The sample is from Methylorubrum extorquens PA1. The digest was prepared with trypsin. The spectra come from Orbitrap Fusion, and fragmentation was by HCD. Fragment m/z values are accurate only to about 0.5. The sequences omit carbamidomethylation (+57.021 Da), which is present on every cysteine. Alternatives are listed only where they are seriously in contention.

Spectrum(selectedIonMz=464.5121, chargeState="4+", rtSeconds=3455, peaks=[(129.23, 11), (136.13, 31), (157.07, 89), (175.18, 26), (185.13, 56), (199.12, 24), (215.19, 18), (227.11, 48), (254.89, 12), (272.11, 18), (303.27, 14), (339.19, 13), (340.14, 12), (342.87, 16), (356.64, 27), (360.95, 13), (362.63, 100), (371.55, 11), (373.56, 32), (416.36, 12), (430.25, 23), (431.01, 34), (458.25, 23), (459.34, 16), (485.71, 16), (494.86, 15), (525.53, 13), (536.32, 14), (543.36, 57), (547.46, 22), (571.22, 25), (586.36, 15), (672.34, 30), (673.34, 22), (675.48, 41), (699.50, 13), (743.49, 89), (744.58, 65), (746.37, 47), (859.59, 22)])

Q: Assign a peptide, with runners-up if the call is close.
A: ITHLAYAPEIAGAMLKR
Reliability: high, 99%

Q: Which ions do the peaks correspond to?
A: 362.63 -> y10^3+; 157.07 -> y1-H2O; 543.36 -> y10^2+; 746.37 -> y7; 675.48 -> y6; 136.13 -> imm. Y; 175.18 -> y1; 430.25 -> y8^2+; 859.59 -> y8; 547.46 -> y4; 215.19 -> b2; 494.86 -> y9^2+; 536.32 -> b5; 303.27 -> y2; 699.50 -> b6; 416.36 -> y3

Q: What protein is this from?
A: SPFH domain-containing protein (KEC54_17270, A0AAX3W9V2), residues 234 to 250; it is shared, with other genes numbering 2.

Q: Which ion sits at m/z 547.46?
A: Assignment for m/z 547.46: y4, i.e. the last 4 residues (MLKR), charge 1+.

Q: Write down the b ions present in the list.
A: b2, b5 and b6.

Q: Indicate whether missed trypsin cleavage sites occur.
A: 1 altogether: after K16.